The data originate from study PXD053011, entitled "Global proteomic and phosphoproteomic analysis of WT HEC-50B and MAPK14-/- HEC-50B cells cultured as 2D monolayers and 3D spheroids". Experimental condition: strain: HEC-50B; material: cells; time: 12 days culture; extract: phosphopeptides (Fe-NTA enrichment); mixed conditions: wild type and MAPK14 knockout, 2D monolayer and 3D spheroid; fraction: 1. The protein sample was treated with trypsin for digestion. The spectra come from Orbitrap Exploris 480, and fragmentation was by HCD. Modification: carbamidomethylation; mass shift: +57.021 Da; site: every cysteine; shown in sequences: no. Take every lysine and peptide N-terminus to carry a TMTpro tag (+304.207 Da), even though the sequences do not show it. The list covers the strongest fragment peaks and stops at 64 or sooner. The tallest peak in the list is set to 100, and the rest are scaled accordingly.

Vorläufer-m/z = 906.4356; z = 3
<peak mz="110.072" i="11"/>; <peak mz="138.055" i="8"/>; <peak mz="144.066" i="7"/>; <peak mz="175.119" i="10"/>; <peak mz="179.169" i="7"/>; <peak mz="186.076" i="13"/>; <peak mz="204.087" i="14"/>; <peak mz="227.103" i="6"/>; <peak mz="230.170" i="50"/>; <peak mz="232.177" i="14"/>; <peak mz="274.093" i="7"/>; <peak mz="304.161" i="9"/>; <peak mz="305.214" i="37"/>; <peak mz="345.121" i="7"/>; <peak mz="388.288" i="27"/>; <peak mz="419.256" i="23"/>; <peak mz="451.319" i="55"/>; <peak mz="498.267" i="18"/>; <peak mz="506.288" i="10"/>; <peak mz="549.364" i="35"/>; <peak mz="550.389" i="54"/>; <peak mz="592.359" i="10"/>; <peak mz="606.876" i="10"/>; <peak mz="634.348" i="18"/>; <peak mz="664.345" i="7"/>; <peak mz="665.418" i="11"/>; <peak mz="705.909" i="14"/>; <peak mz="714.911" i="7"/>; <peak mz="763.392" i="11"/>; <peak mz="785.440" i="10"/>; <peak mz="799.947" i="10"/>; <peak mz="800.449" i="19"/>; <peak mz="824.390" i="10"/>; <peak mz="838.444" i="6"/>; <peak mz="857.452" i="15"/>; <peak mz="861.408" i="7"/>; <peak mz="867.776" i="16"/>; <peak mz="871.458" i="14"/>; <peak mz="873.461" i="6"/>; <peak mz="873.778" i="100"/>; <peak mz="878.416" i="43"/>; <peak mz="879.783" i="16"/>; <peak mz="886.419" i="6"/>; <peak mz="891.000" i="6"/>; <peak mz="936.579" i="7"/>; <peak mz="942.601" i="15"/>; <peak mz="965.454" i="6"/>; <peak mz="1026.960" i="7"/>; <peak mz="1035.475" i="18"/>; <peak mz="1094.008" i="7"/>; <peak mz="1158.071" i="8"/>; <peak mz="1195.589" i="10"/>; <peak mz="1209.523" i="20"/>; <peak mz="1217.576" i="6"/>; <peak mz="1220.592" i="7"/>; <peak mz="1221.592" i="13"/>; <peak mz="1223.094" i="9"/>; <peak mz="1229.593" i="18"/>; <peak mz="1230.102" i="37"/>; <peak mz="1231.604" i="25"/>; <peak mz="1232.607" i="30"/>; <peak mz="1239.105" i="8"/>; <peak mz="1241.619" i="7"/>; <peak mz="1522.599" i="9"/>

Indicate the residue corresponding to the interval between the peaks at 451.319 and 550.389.
It works out to 99.070, which fits valine (V) (residue mass 99.068).

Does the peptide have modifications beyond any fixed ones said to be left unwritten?
Yes. What should be reported: phosphorylation on S9.

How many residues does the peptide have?
Residue count: 15.

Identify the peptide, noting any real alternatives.
NSQEDSEDS(ph)EDKDVK (confident, 98%)

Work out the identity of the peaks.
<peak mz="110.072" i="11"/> n/a; <peak mz="138.055" i="8"/> n/a; <peak mz="144.066" i="7"/> n/a; <peak mz="175.119" i="10"/> n/a; <peak mz="179.169" i="7"/> n/a; <peak mz="186.076" i="13"/> n/a; <peak mz="204.087" i="14"/> n/a; <peak mz="227.103" i="6"/> n/a; <peak mz="230.170" i="50"/> n/a; <peak mz="232.177" i="14"/> n/a; <peak mz="274.093" i="7"/> n/a; <peak mz="304.161" i="9"/> n/a; <peak mz="305.214" i="37"/> cleaved tag; <peak mz="345.121" i="7"/> n/a; <peak mz="388.288" i="27"/> n/a; <peak mz="419.256" i="23"/> b1; <peak mz="451.319" i="55"/> y1; <peak mz="498.267" i="18"/> n/a; <peak mz="506.288" i="10"/> b2; <peak mz="549.364" i="35"/> y4^2; <peak mz="550.389" i="54"/> y2; <peak mz="592.359" i="10"/> n/a; <peak mz="606.876" i="10"/> y5^2; <peak mz="634.348" i="18"/> b3; <peak mz="664.345" i="7"/> n/a; <peak mz="665.418" i="11"/> y3; <peak mz="705.909" i="14"/> y7-H3PO4^2; <peak mz="714.911" i="7"/> n/a; <peak mz="763.392" i="11"/> b4; <peak mz="785.440" i="10"/> n/a; <peak mz="799.947" i="10"/> n/a; <peak mz="800.449" i="19"/> n/a; <peak mz="824.390" i="10"/> n/a; <peak mz="838.444" i="6"/> n/a; <peak mz="857.452" i="15"/> n/a; <peak mz="861.408" i="7"/> n/a; <peak mz="867.776" i="16"/> n/a; <peak mz="871.458" i="14"/> y10-H3PO4^2; <peak mz="873.461" i="6"/> n/a; <peak mz="873.778" i="100"/> precursor-H3PO4^3; <peak mz="878.416" i="43"/> b5; <peak mz="879.783" i="16"/> n/a; <peak mz="886.419" i="6"/> n/a; <peak mz="891.000" i="6"/> n/a; <peak mz="936.579" i="7"/> n/a; <peak mz="942.601" i="15"/> n/a; <peak mz="965.454" i="6"/> b6; <peak mz="1026.960" i="7"/> b12^2; <peak mz="1035.475" i="18"/> b13-H3PO4^2; <peak mz="1094.008" i="7"/> n/a; <peak mz="1158.071" i="8"/> n/a; <peak mz="1195.589" i="10"/> n/a; <peak mz="1209.523" i="20"/> b8; <peak mz="1217.576" i="6"/> n/a; <peak mz="1220.592" i="7"/> n/a; <peak mz="1221.592" i="13"/> n/a; <peak mz="1223.094" i="9"/> n/a; <peak mz="1229.593" i="18"/> n/a; <peak mz="1230.102" i="37"/> n/a; <peak mz="1231.604" i="25"/> n/a; <peak mz="1232.607" i="30"/> n/a; <peak mz="1239.105" i="8"/> n/a; <peak mz="1241.619" i="7"/> n/a; <peak mz="1522.599" i="9"/> b11-H3PO4

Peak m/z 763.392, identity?
The peak at m/z 763.392 comes from b4, that is, the first 4 residues (NSQE), charge 1+.